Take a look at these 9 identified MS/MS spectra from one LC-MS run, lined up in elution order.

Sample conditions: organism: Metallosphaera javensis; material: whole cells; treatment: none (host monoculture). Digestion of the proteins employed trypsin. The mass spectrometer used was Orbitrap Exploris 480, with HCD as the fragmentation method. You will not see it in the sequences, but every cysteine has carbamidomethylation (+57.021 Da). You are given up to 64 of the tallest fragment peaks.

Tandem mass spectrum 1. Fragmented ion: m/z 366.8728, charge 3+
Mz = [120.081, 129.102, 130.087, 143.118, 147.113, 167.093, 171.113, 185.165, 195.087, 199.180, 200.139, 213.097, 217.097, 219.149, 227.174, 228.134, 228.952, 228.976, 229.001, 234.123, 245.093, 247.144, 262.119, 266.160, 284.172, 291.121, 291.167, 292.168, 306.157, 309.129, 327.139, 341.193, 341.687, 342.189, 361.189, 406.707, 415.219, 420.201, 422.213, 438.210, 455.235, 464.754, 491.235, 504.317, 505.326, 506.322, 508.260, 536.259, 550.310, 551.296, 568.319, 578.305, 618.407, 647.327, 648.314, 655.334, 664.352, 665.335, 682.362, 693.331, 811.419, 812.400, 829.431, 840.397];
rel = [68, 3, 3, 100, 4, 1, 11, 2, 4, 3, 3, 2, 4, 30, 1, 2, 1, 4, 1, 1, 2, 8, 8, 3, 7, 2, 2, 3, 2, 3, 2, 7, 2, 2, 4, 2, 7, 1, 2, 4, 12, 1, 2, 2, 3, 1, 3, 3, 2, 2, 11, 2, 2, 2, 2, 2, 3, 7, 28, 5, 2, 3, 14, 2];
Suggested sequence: GIVFNINGHK
Match probability: 99%
Identified fragments: 143.118 a2; 120.081 F immonium; 219.149 internal VF-CO; 682.362 y6; 829.431 y7; 455.235 y4; 171.113 b2; 568.319 y5; 262.119 internal FN; 247.144 internal VF; 665.335 y6-NH3; 341.193 y3; 284.172 y2; 415.219 y7++; 195.087 internal GH; 438.210 y4-NH3; 147.113 y1; 361.189 internal VFN; 812.400 y7-NH3; 309.129 internal NGH; 130.087 y1-NH3; 266.160 y2-H2O; 129.102 y1-H2O; 200.139 internal NI-CO; 551.296 y5-NH3; 406.707 y7-NH3++; 422.213 internal INGH; 341.687 y6++; 228.134 internal NI; 234.123 internal FN-CO; 167.093 internal GH-CO; 464.754 y8++

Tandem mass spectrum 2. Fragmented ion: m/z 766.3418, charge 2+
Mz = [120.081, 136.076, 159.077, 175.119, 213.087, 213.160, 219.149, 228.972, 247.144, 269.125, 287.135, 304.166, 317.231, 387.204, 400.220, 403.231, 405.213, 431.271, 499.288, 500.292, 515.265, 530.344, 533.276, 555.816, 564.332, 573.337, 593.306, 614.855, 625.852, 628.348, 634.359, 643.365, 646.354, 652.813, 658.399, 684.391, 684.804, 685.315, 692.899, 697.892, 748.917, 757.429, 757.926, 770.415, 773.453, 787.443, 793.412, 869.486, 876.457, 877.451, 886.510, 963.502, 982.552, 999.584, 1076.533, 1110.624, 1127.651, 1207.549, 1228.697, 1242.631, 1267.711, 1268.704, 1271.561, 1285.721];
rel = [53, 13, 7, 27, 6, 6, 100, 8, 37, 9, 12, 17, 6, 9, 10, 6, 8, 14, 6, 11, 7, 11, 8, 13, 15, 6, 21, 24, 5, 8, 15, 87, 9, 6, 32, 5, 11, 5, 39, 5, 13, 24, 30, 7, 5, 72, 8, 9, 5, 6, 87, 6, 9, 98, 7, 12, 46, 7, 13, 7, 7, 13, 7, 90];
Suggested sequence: YPDESM[Oxidation]SLPTGYR
Match probability: 90%
Identified fragments: 175.119 y1; 593.306 y5; 136.076 Y immonium; 684.804 y12++; 793.412 y7; 1271.561 y11; 652.813 y12-CH4SO++; 876.457 y8-CH4SO

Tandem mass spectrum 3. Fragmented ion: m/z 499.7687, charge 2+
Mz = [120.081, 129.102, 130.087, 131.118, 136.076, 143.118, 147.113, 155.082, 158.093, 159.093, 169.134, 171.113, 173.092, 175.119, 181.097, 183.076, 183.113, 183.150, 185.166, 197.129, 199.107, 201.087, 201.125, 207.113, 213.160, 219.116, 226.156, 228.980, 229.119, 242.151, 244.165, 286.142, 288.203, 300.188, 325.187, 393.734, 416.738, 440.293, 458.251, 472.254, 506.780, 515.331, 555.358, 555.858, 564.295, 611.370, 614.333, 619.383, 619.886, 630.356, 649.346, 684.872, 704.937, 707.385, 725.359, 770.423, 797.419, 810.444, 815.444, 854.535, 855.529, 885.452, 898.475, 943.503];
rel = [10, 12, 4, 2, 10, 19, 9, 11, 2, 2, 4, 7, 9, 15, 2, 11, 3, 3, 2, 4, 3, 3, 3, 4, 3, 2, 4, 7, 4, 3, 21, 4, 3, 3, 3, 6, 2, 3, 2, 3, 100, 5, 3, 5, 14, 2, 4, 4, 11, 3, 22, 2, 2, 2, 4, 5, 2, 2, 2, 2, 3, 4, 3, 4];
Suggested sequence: LDGVYIYR
Match probability: 90%
Identified fragments: 175.119 y1; 136.076 Y immonium; 770.423 y6; 286.142 b3; 614.333 y4; 885.452 y7; 229.119 b2; 201.125 a2; 158.093 y1-NH3

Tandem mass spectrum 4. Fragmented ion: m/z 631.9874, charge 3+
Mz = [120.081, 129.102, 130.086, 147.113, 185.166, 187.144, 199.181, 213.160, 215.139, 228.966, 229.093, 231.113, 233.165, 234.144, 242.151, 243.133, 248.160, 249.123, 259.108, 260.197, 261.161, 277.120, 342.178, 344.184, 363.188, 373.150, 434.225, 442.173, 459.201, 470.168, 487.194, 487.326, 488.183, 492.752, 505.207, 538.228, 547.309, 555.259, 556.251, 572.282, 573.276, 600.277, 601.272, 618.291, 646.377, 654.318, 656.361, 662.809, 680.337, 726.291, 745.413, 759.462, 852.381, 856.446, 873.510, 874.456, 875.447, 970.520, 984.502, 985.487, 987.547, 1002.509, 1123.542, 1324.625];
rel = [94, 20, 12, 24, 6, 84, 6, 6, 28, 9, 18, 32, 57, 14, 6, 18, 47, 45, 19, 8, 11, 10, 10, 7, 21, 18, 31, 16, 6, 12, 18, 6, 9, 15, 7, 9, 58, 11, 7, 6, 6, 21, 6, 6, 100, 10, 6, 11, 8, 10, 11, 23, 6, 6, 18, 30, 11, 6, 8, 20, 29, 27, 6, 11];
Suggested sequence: TIELISNGTIKEDMDSK
Match probability: 90%
Identified fragments: 187.144 a2; 215.139 b2; 147.113 y1; 129.102 y1-H2O; 234.144 y2; 130.086 y1-NH3; 1324.625 y12; 662.809 y12++; 344.184 b3; 852.381 y7; 1123.542 y10
Apparently also in the isolation window: EFNNIVLADTK, charge 2, m/z 632.33; its peaks: 248.160 y2; 277.120 b2; 363.188 y3; 434.225 y4; 505.207 b4; 547.309 y5; 618.291 b5; 646.377 y6; 759.462 y7; 873.510 y8; 987.547 y9

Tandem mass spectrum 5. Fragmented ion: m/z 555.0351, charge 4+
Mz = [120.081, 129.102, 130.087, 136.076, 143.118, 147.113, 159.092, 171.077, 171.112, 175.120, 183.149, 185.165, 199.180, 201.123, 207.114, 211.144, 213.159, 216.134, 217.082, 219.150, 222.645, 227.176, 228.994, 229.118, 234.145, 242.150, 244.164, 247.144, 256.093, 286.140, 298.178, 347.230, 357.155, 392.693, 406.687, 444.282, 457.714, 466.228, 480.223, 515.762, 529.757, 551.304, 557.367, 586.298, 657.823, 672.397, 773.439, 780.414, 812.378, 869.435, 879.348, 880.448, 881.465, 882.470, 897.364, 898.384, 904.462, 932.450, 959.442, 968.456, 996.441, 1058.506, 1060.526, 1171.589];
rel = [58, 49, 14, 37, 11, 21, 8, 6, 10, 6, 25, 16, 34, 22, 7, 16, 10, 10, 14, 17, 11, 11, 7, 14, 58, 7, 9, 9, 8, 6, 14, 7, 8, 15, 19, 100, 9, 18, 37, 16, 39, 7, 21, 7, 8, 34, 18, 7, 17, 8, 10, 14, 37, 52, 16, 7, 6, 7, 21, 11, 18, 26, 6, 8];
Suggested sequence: MKDHSNVFVIGDTTDIPISK
Match probability: 99%
Identified fragments: 444.282 y4; 120.081 F immonium; 234.145 y2; 129.102 y1-H2O; 529.757 b9++; 480.223 b8++; 672.397 y6; 1058.506 b9; 183.149 internal IP-CO; 201.123 internal IS; 147.113 y1; 557.367 y5; 959.442 b8; 406.687 b7++; 773.439 y7; 812.378 b7; 219.150 internal VF-CO; 211.144 internal IP; 185.165 internal VI-CO; 130.087 y1-NH3; 298.178 internal PIS; 229.118 internal DI; 217.082 internal DT; 222.645 y4++; 143.118 internal IG-CO; 171.112 internal IG; 213.159 internal VI; 216.134 y2-H2O; 247.144 internal VF; 1171.589 b10; 357.155 b6++; 347.230 y3; 586.298 b10++; 286.140 internal IGD

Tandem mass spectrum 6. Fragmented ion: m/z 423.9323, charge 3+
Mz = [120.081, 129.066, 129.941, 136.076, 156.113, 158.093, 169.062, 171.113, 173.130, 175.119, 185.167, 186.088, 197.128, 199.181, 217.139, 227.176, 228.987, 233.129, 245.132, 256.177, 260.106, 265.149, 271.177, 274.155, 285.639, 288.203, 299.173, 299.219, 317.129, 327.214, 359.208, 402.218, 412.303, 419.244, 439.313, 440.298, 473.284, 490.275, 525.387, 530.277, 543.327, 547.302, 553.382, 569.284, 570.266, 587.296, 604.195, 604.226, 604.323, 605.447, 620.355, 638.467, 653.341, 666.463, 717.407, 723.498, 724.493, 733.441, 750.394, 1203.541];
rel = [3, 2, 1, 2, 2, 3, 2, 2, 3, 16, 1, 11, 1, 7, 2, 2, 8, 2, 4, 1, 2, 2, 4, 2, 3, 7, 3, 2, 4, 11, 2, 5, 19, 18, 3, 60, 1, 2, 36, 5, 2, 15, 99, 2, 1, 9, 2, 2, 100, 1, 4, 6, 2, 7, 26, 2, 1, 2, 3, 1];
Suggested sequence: RVALLIGQMLR
Match probability: 99%
Identified fragments: 604.323 y5; 553.382 b5; 440.298 b4; 525.387 a5; 717.407 y6; 412.303 a4; 419.244 y3; 175.119 y1; 547.302 y4; 327.214 b3; 186.088 internal GQ; 587.296 y5-NH3; 288.203 y2; 666.463 b6; 199.181 internal LL-CO; 638.467 a6; 530.277 y4-NH3; 402.218 y3-NH3; 271.177 y2-NH3; 317.129 internal GQM; 245.132 internal ML; 158.093 y1-NH3; 299.173 internal IGQ; 171.113 internal VA; 217.139 internal ML-CO; 299.219 a3; 227.176 internal LL; 274.155 y4++; 359.208 y6++; 260.106 internal QM; 256.177 b2

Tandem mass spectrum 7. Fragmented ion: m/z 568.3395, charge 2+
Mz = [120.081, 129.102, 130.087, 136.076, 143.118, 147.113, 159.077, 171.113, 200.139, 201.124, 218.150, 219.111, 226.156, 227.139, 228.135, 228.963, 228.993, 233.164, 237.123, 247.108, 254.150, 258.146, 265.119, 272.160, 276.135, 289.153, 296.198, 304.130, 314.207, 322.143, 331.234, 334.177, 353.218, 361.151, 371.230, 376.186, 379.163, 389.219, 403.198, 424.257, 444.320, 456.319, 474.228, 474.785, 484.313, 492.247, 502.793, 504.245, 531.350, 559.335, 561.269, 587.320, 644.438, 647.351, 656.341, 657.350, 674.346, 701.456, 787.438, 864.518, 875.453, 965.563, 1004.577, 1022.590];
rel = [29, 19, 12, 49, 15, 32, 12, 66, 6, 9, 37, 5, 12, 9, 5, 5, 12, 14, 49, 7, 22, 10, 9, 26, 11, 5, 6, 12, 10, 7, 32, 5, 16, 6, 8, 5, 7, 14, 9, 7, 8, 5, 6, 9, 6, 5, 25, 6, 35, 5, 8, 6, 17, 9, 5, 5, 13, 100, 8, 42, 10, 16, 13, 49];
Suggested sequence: IGTYGISILAK
Match probability: 99%
Identified fragments: 701.456 y7; 171.113 b2; 237.123 internal TY-CO; 1022.590 y10; 136.076 Y immonium; 864.518 y8; 218.150 y2; 531.350 y5; 331.234 y3; 147.113 y1; 272.160 b3; 502.793 y10-H2O++; 254.150 b3-H2O; 129.102 y1-H2O; 644.438 y6; 965.563 y9; 143.118 a2; 1004.577 y10-H2O; 674.346 b7-H2O; 130.087 y1-NH3; 159.077 internal GT; 304.130 internal GTY-H2O; 314.207 y3-NH3; 258.146 internal GIS; 201.124 y2-NH3; 265.119 internal TY; 371.230 internal GISI; 444.320 y4; 787.438 b8-H2O; 379.163 internal GTYG; 247.108 internal TY-H2O; 322.143 internal GTY; 587.320 b6-H2O; 200.139 y2-H2O; 334.177 internal YGI; 559.335 prec-H2O++; 492.247 b5

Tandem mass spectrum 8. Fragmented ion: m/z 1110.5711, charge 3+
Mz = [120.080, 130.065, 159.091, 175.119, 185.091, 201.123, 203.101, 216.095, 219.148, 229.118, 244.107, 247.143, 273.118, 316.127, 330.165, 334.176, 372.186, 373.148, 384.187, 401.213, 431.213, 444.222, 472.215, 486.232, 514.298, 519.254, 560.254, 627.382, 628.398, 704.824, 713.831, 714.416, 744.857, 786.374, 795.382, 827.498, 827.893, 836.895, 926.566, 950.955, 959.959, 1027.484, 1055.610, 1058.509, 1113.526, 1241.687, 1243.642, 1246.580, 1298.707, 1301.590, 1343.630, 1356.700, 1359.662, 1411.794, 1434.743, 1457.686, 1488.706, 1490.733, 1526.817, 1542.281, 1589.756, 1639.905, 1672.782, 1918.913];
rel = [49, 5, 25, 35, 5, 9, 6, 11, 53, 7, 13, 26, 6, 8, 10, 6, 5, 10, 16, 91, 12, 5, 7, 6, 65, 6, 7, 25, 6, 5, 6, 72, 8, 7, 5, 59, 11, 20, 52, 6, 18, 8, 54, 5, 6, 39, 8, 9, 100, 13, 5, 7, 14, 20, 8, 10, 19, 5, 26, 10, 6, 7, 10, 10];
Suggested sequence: FVSQGVNENRDIETTLDIGWEVLSILPER
Match probability: 99%
Identified fragments: 1298.707 y11; 401.213 y3; 714.416 y6; 514.298 y4; 827.498 y7; 1055.610 y9; 219.148 a2; 926.566 y8; 120.080 F immonium; 1241.687 y10; 175.119 y1; 247.143 b2; 1526.817 y13; 159.091 W immonium; 627.382 y5; 1411.794 y12; 836.895 b15-H2O++; 1488.706 b13; 959.959 b17++; 384.187 y3-NH3; 1359.662 b12; 244.107 internal GW; 431.213 internal TTLD; 330.165 internal TLD; 1918.913 b17; 1542.281 y27++; 373.148 internal GWE; 1672.782 b15-H2O; 201.123 internal LS; 1246.580 b11; 744.857 b13++; 1434.743 y25++; 316.127 internal WE; 229.118 internal DI; 1356.700 y23++; 786.374 b14-H2O++; 1639.905 y14; 273.118 internal SQG; 334.176 b3; 1589.756 b14; 486.232 internal IGWE; 203.101 internal TT; 519.254 b5; 950.955 b17-H2O++; 795.382 b14++; 444.222 b4-H2O; 185.091 internal TT-H2O; 372.186 internal VSQG

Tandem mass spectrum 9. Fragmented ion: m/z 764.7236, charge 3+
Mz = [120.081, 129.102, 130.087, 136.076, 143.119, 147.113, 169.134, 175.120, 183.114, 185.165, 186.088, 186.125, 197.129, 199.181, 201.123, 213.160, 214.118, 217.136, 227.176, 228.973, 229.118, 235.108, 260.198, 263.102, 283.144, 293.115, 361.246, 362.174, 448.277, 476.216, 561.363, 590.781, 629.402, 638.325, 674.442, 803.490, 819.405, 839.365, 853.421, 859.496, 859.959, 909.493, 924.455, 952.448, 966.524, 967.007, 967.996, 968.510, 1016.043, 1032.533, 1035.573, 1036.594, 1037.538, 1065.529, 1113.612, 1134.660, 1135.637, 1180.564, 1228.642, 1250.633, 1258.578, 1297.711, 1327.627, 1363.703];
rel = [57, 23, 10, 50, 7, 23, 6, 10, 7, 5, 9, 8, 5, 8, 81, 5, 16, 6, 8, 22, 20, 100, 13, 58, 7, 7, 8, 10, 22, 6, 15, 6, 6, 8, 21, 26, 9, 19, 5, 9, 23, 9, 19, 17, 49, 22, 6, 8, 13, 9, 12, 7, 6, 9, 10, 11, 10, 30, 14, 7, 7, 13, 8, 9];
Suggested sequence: DIESGQDLHYVTSDLVFVVR
Match probability: 90%
Identified fragments: 201.123 a2; 120.081 F immonium; 136.076 Y immonium; 229.118 b2; 1297.711 y11; 1035.573 y9; 1134.660 y10; 175.120 y1; 1032.533 y18++; 967.996 y17++